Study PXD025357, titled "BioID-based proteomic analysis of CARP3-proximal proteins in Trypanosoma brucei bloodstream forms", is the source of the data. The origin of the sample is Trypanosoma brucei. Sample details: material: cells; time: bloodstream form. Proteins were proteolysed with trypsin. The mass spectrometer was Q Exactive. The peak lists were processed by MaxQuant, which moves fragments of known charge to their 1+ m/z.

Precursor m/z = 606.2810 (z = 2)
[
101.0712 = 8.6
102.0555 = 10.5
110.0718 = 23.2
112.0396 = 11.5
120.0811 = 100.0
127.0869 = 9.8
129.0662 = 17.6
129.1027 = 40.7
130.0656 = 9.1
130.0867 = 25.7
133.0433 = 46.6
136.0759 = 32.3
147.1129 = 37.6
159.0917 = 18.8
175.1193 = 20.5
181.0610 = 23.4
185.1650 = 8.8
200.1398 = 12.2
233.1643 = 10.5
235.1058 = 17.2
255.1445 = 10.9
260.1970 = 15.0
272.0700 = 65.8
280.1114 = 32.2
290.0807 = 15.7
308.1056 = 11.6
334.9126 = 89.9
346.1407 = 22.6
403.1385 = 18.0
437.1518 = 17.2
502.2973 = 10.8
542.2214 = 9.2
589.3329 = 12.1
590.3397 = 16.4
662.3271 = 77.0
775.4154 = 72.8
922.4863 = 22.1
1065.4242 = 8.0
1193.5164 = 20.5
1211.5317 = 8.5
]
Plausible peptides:
  [Acetyl]-SC[Carbamidomethyl]FLC[Carbamidomethyl]NQLK | 99%
Chemical formula: C51H82N14O16S2; Mass error: -0.0 ppm; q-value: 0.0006; Source protein: Reticulon-like protein (Tb06.4F7.620, Q585Y2); Position in protein: 2-10; Species: Trypanosoma brucei; Precursor neutral mass: 1210.547 Da
Marked peaks:
[
101.0712 = 8.6 immonium Q
102.0555 = 10.5 a(1)+
110.0718 = 23.2 unknown
112.0396 = 11.5 unknown
120.0811 = 100.0 immonium F
127.0869 = 9.8 unknown
129.0662 = 17.6 unknown
129.1027 = 40.7 y(1)-H2O+
130.0656 = 9.1 unknown
130.0867 = 25.7 y(1)-NH3+
133.0433 = 46.6 immonium C(cam)
136.0759 = 32.3 unknown
147.1129 = 37.6 y(1)+
159.0917 = 18.8 unknown
175.1193 = 20.5 unknown
181.0610 = 23.4 unknown
185.1650 = 8.8 unknown
200.1398 = 12.2 unknown
233.1643 = 10.5 unknown
235.1058 = 17.2 unknown
255.1445 = 10.9 unknown
260.1970 = 15.0 y(2)+
272.0700 = 65.8 b(2)-H2O+
280.1114 = 32.2 int. C[Carbamidomethyl]F-CO
290.0807 = 15.7 b(2)+
308.1056 = 11.6 int. C[Carbamidomethyl]F
334.9126 = 89.9 unknown
346.1407 = 22.6 unknown
403.1385 = 18.0 int. C[Carbamidomethyl]NQ
437.1518 = 17.2 b(3)+
502.2973 = 10.8 y(4)+
542.2214 = 9.2 unknown
589.3329 = 12.1 unknown
590.3397 = 16.4 unknown
662.3271 = 77.0 y(5)+
775.4154 = 72.8 y(6)+
922.4863 = 22.1 y(7)+
1065.4242 = 8.0 unknown
1193.5164 = 20.5 unknown
1211.5317 = 8.5 unknown
]